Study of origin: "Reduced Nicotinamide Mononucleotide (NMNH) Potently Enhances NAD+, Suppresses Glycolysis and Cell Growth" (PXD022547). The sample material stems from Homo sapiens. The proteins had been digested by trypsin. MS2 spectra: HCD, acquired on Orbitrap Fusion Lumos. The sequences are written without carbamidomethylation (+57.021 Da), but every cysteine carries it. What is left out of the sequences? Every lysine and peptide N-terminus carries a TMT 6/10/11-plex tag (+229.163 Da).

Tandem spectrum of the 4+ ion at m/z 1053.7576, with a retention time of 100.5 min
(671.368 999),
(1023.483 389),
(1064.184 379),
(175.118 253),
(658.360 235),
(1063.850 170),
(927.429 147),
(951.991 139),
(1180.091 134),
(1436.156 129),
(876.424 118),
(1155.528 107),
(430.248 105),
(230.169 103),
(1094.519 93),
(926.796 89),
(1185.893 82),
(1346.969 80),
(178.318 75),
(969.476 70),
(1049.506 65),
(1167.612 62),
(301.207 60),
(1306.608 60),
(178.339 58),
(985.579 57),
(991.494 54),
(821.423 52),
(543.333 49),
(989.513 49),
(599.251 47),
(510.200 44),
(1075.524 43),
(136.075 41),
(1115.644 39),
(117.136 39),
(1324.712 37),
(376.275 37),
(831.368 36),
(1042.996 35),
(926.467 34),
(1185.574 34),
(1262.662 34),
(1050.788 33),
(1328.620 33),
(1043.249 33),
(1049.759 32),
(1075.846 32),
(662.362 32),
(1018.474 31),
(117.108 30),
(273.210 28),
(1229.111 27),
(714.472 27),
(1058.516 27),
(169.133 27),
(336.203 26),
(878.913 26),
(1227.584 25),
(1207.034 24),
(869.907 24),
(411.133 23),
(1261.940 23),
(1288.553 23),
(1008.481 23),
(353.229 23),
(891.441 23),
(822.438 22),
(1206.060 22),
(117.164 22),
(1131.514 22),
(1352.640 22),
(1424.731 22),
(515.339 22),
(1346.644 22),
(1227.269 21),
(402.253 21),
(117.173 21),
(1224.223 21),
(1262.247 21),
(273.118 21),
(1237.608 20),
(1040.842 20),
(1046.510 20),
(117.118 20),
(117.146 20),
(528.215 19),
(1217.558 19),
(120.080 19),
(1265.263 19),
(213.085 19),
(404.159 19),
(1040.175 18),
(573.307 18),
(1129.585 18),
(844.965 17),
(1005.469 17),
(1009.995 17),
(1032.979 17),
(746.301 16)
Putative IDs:
1. AEIDYSDAPDEFRDPLMDTLMTDPVRLPSGTIMDR	secure
Intensity explained: 73%; Protein's organism: Homo sapiens; Observed mass: 4211.001 Da
Labelled peaks:
mz,ion
175.118,y1
876.424,y8
989.513,y9
573.307,y10++
671.368,y12++
951.991,y17++
1180.091,y21++
1237.608,y22++
926.467,y24+++
969.476,y25+++
1040.175,y27+++
1063.850,y28+++
301.207,b1
430.248,b2
543.333,b3
658.360,b4
821.423,b5
1023.483,b7
1094.519,b8
1306.608,b10
869.907,b13++
927.429,b14++
1155.528,b18++
1206.060,b19++
1436.156,b23++
1346.644,b34+++
273.118,y2-NH3
404.159,y3-NH3
1324.712,y12-NH3
662.362,y12-H2O++
1005.469,b7-H2O
273.210,a1
402.253,a2
515.339,a3
1049.506,precursor-NH3++++
213.085,int PD
353.229,int PVR
120.080,Imm-F
136.075,Imm-Y
230.169,tag ion
926.796,y24+++ isotope
1049.759,precursor-NH3++++ isotope
1064.184,y28+++ isotope
1346.969,b34+++ isotope